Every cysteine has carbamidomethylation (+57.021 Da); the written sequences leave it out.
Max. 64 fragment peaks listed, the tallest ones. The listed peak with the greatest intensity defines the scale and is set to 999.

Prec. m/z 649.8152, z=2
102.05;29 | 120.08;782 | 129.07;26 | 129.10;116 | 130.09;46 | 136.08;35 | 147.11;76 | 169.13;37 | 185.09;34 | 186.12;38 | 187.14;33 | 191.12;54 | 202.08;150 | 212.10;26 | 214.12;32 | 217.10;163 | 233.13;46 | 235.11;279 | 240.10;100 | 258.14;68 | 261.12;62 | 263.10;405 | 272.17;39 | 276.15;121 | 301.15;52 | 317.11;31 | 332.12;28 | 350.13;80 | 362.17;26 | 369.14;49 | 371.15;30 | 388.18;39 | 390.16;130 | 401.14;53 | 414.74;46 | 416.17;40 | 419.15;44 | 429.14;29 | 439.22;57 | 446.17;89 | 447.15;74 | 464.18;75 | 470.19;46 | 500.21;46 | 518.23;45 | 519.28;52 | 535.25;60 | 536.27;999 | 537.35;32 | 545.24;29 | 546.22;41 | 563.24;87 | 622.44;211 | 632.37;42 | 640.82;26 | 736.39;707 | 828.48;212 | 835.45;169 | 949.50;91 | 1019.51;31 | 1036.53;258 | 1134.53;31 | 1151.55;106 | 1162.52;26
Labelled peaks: 102.05 -> imm(E), 120.08 -> imm(F), 129.10 -> y1-H2O, 130.09 -> y1-NH3, 136.08 -> imm(Y), 147.11 -> y1, 186.12 -> internal NV-CO, 202.08 -> internal SN, 214.12 -> internal NV, 233.13 -> internal PY-CO, 235.11 -> a2, 258.14 -> y2-H2O, 261.12 -> internal PY, 263.10 -> b2, 276.15 -> y2, 301.15 -> internal SNV, 317.11 -> internal DSN, 332.12 -> b3-H2O, 350.13 -> b3, 388.18 -> internal SNVS, 390.16 -> internal PYE, 416.17 -> internal DSNV, 439.22 -> y3, 446.17 -> b4-H2O, 447.15 -> b4-NH3, 464.18 -> b4, 535.25 -> a5, 536.27 -> y4, 545.24 -> b5-H2O, 546.22 -> b5-NH3, 563.24 -> b5, 736.39 -> y6, 835.45 -> y7, 949.50 -> y8, 1019.51 -> y9-NH3, 1036.53 -> y9, 1151.55 -> y10
Best match: FDSNVSLPYEK
Certainty: very high, 99%
Mods: none; Molecular formula: C59H87N13O20; Calculated mass: 1297.6190 Da; Backbone bonds with an ion: 9 of 10; Taxon: Nezara viridula; Observed mass: 1297.616 Da; Stretches of unproven order: S6-L7

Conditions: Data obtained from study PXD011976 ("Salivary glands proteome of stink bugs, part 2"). Material from Nezara viridula was analysed. The sample: material: salivary glands; sex and stage: mature female; extract: soluble protein extract, trypsin digest. Proteolytic enzyme: trypsin. For these measurements the instrument was Q Exactive Plus.